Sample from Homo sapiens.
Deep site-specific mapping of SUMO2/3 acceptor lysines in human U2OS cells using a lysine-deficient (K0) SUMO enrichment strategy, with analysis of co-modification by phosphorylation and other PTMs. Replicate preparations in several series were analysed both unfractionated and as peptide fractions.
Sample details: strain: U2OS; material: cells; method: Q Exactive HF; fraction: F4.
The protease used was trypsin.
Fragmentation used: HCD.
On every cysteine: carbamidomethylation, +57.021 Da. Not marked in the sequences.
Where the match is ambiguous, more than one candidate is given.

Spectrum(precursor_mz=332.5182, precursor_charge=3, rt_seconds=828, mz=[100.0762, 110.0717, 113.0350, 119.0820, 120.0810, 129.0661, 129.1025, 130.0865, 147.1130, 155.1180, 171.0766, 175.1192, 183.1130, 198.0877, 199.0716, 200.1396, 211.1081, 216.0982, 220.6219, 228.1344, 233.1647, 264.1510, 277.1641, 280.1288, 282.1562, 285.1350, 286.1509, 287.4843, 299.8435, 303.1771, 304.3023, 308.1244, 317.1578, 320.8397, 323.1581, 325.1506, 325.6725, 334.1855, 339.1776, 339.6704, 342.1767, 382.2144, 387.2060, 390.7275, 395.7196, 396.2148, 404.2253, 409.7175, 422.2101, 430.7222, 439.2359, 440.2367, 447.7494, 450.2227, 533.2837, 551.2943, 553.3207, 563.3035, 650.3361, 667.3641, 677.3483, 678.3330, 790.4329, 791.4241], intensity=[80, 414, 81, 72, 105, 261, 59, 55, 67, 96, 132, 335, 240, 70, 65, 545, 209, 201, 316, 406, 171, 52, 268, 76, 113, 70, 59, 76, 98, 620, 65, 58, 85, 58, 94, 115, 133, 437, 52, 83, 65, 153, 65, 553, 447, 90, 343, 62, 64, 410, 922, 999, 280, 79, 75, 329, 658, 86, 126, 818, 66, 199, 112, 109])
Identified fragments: 440.2367: y3 | 439.2359: y7-NH3^2+ | 667.3641: y5 | 553.3207: y4 | 303.1771: y2 | 390.7275: y6^2+ | 200.1396: int. NL-CO | 334.1855: y5^2+ | 110.0717: immonium H | 228.1344: int. NL | 175.1192: y1 | 220.6219: y3^2+ | 447.7494: y7^2+ | 277.1641: y4^2+ | 216.0982: b2 | 382.2144: y6-NH3^2+ | 325.6725: y5-NH3^2+ | 650.3361: y5-NH3 | 198.0877: b2-H2O | 199.0716: b2-NH3 | 342.1767: int. NLN | 286.1509: y2-NH3
Peptide: TNLNLHQR - very strong, 99%
Modifications: none; Elemental formula: C41H70N16O13; Monoisotopic mass: 994.5308 Da; Intensity explained: 62%; Bonds covered: 7 of 7; Observed mass: 994.533 Da; Residues whose order the peaks leave open: none